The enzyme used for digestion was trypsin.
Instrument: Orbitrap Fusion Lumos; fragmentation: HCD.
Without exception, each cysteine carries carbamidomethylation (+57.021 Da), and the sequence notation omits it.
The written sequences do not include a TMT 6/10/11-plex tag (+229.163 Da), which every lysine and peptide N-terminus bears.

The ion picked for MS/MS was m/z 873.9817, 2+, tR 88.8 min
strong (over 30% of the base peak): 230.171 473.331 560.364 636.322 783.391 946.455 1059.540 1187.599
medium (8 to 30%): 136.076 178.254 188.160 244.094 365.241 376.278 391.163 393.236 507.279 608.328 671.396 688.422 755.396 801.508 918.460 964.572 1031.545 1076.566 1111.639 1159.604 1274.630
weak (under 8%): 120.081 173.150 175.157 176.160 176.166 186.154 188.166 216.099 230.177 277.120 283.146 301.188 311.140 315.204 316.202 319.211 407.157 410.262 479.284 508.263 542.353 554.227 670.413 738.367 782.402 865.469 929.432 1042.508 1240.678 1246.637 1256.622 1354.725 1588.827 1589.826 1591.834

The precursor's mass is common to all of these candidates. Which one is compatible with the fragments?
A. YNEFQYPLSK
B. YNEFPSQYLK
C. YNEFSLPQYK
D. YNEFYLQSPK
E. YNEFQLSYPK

D = YNEFYLQSPK. b and y ions matched in the spectrum: 9 for A, 9 for B, 9 for C, 17 for D and 11 for E.

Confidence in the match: confident, 99%
Peak annotations:
| m/z | ion |
|---|---|
| 376.278 | y1 |
| 473.331 | y2 |
| 560.364 | y3 |
| 688.422 | y4 |
| 801.508 | y5 |
| 964.572 | y6 |
| 1111.639 | y7 |
| 1240.678 | y8 |
| 1354.725 | y9 |
| 393.236 | b1 |
| 507.279 | b2 |
| 636.322 | b3 |
| 783.391 | b4 |
| 946.455 | b5 |
| 1059.540 | b6 |
| 1187.599 | b7 |
| 1274.630 | b8 |
| 542.353 | y3-18 |
| 670.413 | y4-18 |
| 671.396 | y4-17 |
| 929.432 | b5-17 |
| 1042.508 | b6-17 |
| 1256.622 | b8-18 |
| 365.241 | a1 |
| 479.284 | a2 |
| 608.328 | a3 |
| 755.396 | a4 |
| 918.460 | a5 |
| 1031.545 | a6 |
| 1159.604 | a7 |
| 1246.637 | a8 |
| 865.469 | parent-17^2 |
| 216.099 | QS internal |
| 244.094 | NE internal |
| 277.120 | EF internal |
| 283.146 | FY-28 internal |
| 311.140 | FY internal |
| 391.163 | NEF internal |
| 554.227 | NEFY internal |
| 120.081 | Imm-F |
| 136.076 | Imm-Y |
| 230.171 | tag ion |